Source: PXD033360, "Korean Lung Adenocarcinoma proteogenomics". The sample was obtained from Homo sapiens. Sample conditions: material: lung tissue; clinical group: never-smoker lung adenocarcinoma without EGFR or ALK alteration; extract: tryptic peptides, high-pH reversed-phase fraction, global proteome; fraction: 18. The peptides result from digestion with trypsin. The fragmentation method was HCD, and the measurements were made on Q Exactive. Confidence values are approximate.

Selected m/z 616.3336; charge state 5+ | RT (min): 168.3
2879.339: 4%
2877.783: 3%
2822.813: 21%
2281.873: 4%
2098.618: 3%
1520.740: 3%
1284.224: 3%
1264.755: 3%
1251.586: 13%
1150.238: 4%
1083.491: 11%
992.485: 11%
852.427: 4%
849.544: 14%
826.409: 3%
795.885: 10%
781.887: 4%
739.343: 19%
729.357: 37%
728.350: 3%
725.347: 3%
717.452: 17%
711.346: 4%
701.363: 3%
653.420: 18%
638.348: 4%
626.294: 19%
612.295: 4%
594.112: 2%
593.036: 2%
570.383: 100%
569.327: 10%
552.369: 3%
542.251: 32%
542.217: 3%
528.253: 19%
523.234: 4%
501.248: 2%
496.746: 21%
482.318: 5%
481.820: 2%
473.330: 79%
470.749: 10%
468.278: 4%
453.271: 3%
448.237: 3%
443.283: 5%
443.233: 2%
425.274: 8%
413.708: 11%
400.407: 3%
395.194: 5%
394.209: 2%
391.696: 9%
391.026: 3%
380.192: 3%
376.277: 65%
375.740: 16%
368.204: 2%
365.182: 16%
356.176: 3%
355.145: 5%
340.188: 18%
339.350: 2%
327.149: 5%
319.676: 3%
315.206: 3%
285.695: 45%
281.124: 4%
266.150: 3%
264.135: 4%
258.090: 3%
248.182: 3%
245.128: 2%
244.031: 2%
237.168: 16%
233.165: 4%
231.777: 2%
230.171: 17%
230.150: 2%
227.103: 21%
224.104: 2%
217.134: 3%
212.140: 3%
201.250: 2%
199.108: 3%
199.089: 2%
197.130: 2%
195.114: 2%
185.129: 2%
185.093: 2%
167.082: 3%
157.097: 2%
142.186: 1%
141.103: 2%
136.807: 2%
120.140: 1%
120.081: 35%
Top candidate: [TMT6plex]-THTC[Carbamidomethyl]PPC[Carbamidomethyl]PAPELLGGPSVFLFPPK[TMT6plex]
Conf.: 99%
Cleavages seen: 13 of 23; Residues whose order the peaks leave open: T1-H2, P6-C7, P8-A9, P10-E11, G14-L20
Fragment annotation: 120.08 [imm F]; 157.10 [int PS-CO]; 167.08 [int PS-H2O]; 185.09 [int PS]; 195.11 [int PP]; 199.11 [int PE-CO]; 217.13 [int FP-CO]; 227.10 [int PE]; 230.17 [whole tag]; 237.17 [y2++]; 245.13 [int FP]; 258.09 [int C[Carbamidomethyl]P]; 266.15 [int PAP]; 285.70 [y3++]; 340.19 [int PEL]; 355.15 [int C[Carbamidomethyl]PP]; 356.18 [b4-H2O++]; 365.18 [b4++]; 376.28 [y1+]; 395.19 [int PAPE]; 413.71 [b5++]; 453.27 [int PELL]; 468.28 [b2+]; 473.33 [y2+]; 523.23 [int PPC[Carbamidomethyl]PA]; 542.25 [b7++]; 552.37 [y3-H2O+]; 569.33 [b3+]; 570.38 [y3+]; 626.29 [b9++]; 701.36 [a4+]; 711.35 [b4-H2O+]; 717.45 [y4+]; 729.36 [b4+]; 739.34 [b11++]; 795.89 [b12++]; 826.41 [b5+]; 852.43 [b13++]; 992.49 [b17-H2O++]; 1083.49 [b7+]; 1251.59 [b9+]